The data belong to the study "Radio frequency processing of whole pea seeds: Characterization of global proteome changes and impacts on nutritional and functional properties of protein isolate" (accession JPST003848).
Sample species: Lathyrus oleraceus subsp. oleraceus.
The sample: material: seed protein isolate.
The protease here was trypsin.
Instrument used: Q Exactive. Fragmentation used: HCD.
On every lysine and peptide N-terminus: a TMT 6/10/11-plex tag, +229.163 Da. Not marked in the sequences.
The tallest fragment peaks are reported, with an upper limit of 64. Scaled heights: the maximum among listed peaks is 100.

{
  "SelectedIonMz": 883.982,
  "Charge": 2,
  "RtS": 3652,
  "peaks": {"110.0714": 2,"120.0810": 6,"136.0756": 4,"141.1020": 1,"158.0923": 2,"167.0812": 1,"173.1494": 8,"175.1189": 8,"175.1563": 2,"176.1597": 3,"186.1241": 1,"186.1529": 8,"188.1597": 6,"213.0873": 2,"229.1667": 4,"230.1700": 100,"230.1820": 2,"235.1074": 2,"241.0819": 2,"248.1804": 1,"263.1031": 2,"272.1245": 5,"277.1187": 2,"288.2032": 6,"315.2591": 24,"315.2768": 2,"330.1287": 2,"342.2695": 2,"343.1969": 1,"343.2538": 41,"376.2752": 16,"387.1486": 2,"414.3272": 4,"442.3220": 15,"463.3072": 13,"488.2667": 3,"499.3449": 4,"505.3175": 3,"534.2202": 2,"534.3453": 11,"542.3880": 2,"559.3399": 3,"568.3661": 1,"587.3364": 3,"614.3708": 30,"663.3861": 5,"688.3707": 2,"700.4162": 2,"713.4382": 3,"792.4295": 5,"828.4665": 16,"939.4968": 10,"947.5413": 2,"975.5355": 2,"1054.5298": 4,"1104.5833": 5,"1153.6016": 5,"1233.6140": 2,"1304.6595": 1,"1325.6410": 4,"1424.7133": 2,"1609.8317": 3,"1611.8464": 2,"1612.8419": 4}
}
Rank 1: LVGDVDFEEASK (99%)
Monoisotopic mass: 1765.9504 Da
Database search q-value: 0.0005
Order taken from the database: none
Fragment assignments: 120.08 immonium F, 230.17 cleaved tag, 235.11 int. DF-CO, 263.10 int. DF, 272.12 int. VGD, 277.12 int. FE, 315.26 a1, 330.13 int. DVD, 343.25 b1, 376.28 y1, 387.15 int. GDVD, 414.33 a2, 442.32 b2, 463.31 y2, 499.34 b3, 534.35 y3, 614.37 b4, 663.39 y4, 713.44 b5, 792.43 y5, 828.47 b6, 939.50 y6, 947.54 a7, 975.54 b7, 1054.53 y7, 1104.58 b8, 1153.60 y8, 1233.61 b9, 1304.66 b10, 1325.64 y10, 1424.71 y11